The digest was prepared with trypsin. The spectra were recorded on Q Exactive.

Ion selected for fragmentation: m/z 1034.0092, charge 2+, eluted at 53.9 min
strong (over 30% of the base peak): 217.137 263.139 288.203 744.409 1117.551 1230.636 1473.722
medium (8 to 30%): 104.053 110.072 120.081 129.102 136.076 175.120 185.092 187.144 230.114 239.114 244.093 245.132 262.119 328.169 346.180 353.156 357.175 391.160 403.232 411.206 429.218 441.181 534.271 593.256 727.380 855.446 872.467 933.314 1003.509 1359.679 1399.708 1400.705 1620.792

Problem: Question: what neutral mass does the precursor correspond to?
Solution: M = (m/z − 1.00728) × 2 = 2066.004 Da.

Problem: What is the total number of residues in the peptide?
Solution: Peptide length = 17 residues.

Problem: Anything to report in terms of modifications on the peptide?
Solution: No modifications to list.

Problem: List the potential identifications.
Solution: MLTTFNEINMQPIMDLR
Probability: 0.99

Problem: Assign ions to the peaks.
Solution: 175.12 y(1); 288.20 y(2); 403.23 y(3); 534.27 y(4); 744.41 y(6); 872.47 y(7); 1003.51 y(8); 1117.55 y(9); 1230.64 y(10); 1359.68 y(11); 1473.72 y(12); 1620.79 y(13); 245.13 b(2); 346.18 b(3); 727.38 y(6)-NH3; 855.45 y(7)-NH3; 328.17 b(3)-H2O; 429.22 b(4)-H2O; 217.14 a(2); 244.09 NE internal; 262.12 FN internal; 357.18 NEI internal; 391.16 FNE internal; 104.05 M immonium; 120.08 F immonium